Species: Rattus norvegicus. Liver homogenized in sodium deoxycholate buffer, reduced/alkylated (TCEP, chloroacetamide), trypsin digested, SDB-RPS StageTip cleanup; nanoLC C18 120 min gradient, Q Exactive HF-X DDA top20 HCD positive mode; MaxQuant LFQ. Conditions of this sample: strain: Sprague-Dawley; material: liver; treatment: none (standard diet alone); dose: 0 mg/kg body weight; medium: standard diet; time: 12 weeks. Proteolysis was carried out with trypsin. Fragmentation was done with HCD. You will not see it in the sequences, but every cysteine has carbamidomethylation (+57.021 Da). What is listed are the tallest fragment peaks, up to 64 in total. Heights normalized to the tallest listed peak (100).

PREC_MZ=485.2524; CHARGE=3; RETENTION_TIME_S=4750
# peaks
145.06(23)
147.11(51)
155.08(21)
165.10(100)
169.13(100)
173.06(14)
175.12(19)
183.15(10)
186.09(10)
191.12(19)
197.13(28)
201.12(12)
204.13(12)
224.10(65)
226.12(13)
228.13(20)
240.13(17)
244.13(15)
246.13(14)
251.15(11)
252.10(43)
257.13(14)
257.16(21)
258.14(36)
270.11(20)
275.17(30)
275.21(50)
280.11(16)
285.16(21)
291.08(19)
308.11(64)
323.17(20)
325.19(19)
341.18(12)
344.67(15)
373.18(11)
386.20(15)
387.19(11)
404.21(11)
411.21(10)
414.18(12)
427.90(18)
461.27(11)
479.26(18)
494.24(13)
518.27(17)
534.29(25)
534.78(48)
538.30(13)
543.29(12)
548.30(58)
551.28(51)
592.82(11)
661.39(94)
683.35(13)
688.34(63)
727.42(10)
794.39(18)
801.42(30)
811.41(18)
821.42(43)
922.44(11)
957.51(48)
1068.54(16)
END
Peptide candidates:
* DGPVQGVIHFEQK	very strong, 99%
Mass error: -0.5 ppm | Bonds covered: 10 of 12 | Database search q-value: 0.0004 | Cleavage: one end was not made by the enzyme | Order taken from the database: D1-G2, G6-V7
Labelled peaks: {"147.11": "y1", "275.17": "y2", "404.21": "y3", "551.28": "y4", "688.34": "y5", "344.67": "y5(2+)", "801.42": "y6", "957.51": "y8", "479.26": "y8(2+)", "543.29": "y9(2+)", "592.82": "y10(2+)", "427.90": "y11(3+)", "173.06": "b2", "270.11": "b3", "257.16": "y2-H2O", "258.14": "y2-NH3", "386.20": "y3-H2O", "387.19": "y3-NH3", "1068.54": "y9-NH3", "534.29": "y9-H2O(2+)", "534.78": "y9-NH3(2+)", "252.10": "b3-H2O", "145.06": "a2", "325.19": "internal-PVQ", "414.18": "internal-HFE"}